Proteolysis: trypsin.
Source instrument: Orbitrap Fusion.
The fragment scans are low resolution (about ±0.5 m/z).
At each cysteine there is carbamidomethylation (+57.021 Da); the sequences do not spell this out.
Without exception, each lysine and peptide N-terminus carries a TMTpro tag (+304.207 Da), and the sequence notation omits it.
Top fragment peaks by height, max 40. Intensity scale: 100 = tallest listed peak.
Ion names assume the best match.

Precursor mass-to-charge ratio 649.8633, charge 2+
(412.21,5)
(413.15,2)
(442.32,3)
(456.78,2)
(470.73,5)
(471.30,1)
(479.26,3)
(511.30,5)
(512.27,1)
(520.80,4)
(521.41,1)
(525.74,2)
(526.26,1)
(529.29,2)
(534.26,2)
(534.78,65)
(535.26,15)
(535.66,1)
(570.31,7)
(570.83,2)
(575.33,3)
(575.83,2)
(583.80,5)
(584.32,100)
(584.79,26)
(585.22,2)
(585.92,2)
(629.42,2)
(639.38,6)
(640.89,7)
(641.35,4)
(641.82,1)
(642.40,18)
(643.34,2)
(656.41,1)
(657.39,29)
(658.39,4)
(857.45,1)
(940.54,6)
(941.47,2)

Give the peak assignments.
642.40 y5, 442.32 b1, 529.29 b2, 657.39 b3, 940.54 b5, 534.78 b6²⁺, 584.32 b7²⁺, 511.30 b2-H2O, 639.38 b3-H2O, 640.89 prec-H2O²⁺, 512.27 b2-H2O+i, 643.34 y5+i, 658.39 b3+i, 941.47 b5+i

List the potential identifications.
{"HSQPWQVL": "very strong"}

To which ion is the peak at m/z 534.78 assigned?
The ion b6²⁺ accounts for m/z 534.78: the first 6 residues (HSQPWQ), charge 2+.

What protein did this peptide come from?
Prostate-specific antigen (KLK3, P33619), residues 34 to 41 (other genes whose proteins hold it: 2).

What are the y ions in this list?
y5.